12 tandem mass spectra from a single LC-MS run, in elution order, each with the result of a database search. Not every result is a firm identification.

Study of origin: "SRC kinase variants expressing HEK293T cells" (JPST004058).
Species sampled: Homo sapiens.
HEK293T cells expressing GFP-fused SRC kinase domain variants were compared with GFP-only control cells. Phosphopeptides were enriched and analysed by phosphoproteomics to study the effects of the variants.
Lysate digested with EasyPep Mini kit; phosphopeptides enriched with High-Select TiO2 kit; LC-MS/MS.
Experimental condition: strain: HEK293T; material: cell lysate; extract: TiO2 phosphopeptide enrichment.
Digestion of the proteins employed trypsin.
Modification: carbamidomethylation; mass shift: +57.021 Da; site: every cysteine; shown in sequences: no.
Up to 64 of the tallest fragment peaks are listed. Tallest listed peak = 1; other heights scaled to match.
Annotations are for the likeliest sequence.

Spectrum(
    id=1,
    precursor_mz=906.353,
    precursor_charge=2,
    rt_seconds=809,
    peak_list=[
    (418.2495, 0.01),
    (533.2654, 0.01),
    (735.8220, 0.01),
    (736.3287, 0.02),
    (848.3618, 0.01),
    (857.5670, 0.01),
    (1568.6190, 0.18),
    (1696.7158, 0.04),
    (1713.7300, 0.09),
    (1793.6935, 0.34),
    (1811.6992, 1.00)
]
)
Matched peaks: y(4) = 533.2654, y(13) = 1568.6190, y(13)-H3PO4^2+ = 735.8220, parent = 1811.6992, y(13)-H3PO4^2+ isotope = 736.3287
Peptide: ENPPVEDSS[Phospho]DEDDKR
Probability correct: 30%
Could also be: ENPPVEDS[Phospho]SDEDDKR (confidence 30%); other (confidence 40%)
The peaks do not settle the modification site.

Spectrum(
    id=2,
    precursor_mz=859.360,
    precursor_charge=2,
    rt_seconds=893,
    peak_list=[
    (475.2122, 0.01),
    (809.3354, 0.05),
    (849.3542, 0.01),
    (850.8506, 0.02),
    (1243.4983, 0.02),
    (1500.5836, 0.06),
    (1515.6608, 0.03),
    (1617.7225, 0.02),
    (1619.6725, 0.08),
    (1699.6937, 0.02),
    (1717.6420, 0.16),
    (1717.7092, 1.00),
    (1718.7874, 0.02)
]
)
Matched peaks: y(9) = 1243.4983, y(12) = 1515.6608, b(5) = 475.2122, parent-NH3^2+ = 850.8506, parent = 1717.7092
Peptide: SDSGKPY[Phospho]YYNSQTK
Probability correct: 25%
Could also be: SDSGKPYY[Phospho]YNSQTK (confidence 15%); SDSGKPYYY[Phospho]NSQTK (confidence 10%); SDSGKPYYYNS[Phospho]QTK (confidence 5%); other (confidence 45%)
The peaks do not settle the modification site.

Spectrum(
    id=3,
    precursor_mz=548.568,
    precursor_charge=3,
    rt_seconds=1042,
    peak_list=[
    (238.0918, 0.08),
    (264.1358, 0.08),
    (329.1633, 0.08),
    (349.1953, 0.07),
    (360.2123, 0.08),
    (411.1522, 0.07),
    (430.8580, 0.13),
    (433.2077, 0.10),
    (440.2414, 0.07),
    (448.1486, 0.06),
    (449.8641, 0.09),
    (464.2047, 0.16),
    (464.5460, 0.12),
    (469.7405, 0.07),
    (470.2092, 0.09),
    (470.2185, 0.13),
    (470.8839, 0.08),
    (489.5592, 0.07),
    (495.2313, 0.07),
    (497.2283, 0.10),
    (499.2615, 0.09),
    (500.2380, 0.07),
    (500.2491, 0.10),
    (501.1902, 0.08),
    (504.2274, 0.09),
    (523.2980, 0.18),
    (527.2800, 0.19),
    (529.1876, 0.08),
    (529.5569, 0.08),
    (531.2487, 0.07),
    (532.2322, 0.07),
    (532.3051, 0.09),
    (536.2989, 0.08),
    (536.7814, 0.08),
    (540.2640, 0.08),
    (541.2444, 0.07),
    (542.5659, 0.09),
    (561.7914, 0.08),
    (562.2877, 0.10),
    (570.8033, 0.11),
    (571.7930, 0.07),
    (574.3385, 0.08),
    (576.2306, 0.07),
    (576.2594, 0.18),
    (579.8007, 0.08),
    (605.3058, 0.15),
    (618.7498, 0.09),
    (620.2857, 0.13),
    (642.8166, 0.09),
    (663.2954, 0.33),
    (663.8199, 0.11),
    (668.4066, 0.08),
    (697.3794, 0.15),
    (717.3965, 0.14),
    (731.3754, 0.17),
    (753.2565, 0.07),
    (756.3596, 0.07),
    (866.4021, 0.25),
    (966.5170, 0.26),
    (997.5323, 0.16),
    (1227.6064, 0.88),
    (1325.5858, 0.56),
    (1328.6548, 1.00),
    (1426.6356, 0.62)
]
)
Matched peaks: y(6) = 697.3794, y(6)^2+ = 349.1953, y(10)^2+ = 576.2594, y(12) = 1325.5858, y(12)^2+ = 663.2954, y(13) = 1426.6356, y(14)^3+ = 529.5569, y(3)-H2O = 329.1633, y(8)-H3PO4^2+ = 440.2414, y(9)-H3PO4 = 966.5170, y(10)-H3PO4^2+ = 527.2800, y(12)-H3PO4 = 1227.6064, y(13)-H3PO4 = 1328.6548, parent-H2O^3+ = 542.5659
Peptide: GCTSSSSLS[Phospho]PPRGDR
Probability correct: 85%
Could also be: other (confidence 15%)

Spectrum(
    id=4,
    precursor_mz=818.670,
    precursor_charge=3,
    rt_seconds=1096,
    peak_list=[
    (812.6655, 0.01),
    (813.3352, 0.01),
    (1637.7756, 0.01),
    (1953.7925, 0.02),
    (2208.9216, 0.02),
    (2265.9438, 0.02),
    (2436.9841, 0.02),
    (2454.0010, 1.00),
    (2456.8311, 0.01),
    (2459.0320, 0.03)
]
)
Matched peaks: none made
Peptide: unidentified

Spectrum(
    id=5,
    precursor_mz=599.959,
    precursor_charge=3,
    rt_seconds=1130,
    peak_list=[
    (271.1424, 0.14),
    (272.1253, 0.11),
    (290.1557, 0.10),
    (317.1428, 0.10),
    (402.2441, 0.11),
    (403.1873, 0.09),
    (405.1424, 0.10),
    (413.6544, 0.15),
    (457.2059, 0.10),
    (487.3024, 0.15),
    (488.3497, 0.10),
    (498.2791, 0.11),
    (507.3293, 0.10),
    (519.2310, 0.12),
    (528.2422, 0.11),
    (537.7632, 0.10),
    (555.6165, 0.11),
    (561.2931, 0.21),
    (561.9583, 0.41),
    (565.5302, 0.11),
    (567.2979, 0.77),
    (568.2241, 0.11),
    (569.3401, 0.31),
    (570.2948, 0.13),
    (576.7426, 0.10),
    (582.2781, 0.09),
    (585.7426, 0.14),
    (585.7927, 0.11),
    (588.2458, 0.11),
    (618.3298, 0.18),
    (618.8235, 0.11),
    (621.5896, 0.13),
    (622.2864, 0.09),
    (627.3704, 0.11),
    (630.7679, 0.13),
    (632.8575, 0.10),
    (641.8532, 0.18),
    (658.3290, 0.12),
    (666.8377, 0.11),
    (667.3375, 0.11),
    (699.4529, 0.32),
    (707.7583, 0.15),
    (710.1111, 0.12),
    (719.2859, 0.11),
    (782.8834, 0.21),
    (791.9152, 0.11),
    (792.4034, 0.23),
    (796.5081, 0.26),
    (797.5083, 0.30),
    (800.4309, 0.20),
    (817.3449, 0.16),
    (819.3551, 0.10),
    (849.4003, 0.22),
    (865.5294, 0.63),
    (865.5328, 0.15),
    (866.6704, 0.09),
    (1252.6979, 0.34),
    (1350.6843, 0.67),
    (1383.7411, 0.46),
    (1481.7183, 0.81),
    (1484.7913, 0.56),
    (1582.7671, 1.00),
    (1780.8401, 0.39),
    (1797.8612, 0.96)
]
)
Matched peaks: none made
Peptide: no reliable match

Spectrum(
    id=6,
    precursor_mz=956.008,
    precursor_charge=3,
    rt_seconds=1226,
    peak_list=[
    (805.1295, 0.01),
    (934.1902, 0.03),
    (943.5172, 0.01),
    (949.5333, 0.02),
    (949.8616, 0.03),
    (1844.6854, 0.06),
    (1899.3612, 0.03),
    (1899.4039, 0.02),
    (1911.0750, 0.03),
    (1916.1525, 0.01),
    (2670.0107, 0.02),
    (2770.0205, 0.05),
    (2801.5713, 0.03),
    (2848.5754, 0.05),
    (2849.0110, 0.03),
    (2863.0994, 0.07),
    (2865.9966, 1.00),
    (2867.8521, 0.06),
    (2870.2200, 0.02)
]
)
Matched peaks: none made
Peptide: not identified

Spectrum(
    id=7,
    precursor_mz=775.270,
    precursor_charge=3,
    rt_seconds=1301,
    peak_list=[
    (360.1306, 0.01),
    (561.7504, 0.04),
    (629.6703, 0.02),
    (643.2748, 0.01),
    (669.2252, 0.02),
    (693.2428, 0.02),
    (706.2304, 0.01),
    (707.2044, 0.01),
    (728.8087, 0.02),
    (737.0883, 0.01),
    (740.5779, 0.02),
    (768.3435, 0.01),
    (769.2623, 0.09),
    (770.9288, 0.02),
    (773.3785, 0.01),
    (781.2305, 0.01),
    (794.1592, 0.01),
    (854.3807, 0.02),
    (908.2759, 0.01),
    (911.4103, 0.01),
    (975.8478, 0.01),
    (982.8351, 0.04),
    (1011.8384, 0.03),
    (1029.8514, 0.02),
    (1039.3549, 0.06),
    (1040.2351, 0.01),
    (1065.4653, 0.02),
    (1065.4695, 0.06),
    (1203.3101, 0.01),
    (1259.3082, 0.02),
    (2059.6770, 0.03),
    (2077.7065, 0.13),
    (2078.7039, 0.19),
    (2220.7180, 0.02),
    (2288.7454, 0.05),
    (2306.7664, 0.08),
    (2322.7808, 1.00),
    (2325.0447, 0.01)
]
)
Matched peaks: none made
Peptide: no confident match

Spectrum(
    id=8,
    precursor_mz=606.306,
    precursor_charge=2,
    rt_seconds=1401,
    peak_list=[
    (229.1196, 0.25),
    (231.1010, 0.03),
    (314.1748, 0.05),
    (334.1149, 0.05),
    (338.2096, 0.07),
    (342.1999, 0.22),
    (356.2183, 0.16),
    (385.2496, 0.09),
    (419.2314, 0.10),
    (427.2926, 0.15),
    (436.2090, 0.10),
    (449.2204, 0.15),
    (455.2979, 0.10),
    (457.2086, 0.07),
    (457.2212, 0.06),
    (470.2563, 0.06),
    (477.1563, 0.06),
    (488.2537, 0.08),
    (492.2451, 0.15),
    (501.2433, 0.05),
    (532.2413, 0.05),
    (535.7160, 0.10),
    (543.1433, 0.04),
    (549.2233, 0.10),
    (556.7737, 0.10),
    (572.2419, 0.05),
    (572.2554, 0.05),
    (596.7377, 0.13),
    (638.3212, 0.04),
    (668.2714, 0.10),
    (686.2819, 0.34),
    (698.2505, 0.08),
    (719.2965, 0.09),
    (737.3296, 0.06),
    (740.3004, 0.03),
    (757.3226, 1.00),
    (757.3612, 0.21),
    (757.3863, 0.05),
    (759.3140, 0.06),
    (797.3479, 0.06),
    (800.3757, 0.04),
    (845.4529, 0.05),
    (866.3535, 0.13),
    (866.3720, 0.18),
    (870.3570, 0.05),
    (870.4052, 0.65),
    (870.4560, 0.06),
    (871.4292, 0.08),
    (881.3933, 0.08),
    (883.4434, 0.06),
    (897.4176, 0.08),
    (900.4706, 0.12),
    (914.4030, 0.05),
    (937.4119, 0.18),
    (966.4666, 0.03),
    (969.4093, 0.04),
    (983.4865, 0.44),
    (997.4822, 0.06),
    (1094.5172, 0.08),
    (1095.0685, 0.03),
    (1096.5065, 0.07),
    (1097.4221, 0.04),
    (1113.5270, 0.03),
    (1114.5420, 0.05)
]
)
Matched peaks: none made
Peptide: unassigned

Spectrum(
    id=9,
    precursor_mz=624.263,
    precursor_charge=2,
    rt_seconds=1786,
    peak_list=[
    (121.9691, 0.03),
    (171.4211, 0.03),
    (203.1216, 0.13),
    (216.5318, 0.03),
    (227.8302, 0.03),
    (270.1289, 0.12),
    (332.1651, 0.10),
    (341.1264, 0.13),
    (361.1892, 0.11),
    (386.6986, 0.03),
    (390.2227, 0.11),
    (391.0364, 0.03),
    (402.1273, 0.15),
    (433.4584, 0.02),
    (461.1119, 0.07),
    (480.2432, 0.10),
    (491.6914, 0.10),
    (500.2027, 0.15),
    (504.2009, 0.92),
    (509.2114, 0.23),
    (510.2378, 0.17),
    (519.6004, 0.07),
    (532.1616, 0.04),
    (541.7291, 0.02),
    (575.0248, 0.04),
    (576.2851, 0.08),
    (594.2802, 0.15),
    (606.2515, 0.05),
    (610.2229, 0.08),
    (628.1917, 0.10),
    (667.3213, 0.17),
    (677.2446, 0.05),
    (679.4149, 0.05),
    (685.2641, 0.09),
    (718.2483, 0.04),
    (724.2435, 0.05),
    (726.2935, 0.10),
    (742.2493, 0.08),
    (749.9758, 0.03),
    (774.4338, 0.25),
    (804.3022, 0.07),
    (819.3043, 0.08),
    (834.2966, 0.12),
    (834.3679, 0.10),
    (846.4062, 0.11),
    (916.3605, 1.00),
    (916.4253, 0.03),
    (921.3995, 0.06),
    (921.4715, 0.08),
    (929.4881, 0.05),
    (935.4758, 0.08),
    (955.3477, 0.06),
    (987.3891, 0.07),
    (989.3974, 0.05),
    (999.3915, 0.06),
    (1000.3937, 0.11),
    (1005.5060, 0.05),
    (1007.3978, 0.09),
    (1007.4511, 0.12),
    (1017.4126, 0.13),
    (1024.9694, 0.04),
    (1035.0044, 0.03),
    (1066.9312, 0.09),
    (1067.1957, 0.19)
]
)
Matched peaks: none made
Peptide: unknown

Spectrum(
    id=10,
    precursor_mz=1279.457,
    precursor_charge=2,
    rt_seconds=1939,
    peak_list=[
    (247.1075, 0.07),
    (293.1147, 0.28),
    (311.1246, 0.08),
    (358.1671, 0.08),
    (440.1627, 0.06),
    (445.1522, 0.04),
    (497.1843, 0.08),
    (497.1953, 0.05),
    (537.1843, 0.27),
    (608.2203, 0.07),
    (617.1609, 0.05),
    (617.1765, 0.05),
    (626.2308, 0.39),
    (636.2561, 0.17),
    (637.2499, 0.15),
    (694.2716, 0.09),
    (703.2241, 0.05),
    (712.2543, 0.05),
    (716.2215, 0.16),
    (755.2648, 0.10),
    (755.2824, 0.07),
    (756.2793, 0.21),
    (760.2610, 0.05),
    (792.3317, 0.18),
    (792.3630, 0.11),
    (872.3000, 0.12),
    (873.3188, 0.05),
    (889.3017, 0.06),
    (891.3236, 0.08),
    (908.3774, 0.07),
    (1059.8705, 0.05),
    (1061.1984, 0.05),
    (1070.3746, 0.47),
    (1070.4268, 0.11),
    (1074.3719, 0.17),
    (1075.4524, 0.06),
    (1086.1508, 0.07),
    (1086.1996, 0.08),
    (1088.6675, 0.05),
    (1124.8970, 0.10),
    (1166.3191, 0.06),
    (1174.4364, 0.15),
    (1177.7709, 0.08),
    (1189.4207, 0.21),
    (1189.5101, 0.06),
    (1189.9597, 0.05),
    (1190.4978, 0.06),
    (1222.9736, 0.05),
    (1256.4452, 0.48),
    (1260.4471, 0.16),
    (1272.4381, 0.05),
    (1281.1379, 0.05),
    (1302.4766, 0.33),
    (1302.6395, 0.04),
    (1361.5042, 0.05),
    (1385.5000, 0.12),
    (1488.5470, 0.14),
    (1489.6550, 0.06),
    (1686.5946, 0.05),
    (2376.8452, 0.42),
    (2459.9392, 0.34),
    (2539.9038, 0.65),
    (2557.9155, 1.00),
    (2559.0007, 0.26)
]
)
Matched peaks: none made
Peptide: no reliable match

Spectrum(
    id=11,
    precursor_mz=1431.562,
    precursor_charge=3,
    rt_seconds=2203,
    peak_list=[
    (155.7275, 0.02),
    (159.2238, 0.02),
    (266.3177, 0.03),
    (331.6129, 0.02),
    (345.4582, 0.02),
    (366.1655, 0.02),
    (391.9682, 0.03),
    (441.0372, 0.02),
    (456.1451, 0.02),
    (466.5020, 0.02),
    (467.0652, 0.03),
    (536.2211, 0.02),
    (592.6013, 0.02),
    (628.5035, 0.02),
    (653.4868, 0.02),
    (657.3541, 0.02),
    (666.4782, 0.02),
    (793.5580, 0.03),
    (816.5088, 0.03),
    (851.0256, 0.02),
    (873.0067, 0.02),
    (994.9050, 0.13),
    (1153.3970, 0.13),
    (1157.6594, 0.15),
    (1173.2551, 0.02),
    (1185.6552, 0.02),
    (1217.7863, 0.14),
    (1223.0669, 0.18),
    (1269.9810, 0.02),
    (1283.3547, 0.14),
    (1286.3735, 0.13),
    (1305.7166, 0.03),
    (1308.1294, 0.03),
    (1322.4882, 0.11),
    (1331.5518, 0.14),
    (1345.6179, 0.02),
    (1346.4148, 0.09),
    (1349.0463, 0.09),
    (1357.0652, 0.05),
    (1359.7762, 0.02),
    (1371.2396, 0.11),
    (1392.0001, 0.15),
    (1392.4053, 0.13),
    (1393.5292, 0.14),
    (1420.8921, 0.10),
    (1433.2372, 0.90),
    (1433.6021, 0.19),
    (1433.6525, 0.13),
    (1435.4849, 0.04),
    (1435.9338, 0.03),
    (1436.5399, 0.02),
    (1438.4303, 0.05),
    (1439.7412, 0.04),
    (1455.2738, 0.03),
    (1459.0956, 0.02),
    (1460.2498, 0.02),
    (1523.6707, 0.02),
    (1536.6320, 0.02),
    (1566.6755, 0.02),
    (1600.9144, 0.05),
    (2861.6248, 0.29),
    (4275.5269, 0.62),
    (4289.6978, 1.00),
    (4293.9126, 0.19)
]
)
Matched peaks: none made
Peptide: unidentified

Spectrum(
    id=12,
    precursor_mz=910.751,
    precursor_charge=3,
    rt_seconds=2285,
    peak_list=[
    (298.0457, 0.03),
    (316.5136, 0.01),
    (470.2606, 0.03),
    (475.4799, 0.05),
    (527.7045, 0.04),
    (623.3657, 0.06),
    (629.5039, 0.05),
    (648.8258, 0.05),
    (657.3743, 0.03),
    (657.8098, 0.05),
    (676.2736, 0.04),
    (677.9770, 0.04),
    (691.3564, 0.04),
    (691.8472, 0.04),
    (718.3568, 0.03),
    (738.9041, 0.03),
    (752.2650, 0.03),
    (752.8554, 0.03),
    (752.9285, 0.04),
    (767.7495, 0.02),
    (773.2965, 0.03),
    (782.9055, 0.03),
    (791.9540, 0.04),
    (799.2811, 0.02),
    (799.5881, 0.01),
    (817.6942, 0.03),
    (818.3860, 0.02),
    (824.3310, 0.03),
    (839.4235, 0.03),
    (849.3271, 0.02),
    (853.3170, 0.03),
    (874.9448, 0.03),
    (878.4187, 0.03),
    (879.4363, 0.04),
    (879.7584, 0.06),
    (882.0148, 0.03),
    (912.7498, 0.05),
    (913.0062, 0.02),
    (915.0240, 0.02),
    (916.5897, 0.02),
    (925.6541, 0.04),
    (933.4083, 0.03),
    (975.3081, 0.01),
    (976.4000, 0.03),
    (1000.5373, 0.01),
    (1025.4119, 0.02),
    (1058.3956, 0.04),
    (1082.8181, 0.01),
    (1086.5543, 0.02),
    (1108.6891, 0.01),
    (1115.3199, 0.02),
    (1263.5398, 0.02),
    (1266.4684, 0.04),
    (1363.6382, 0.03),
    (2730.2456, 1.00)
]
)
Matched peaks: none made
Peptide: no confident match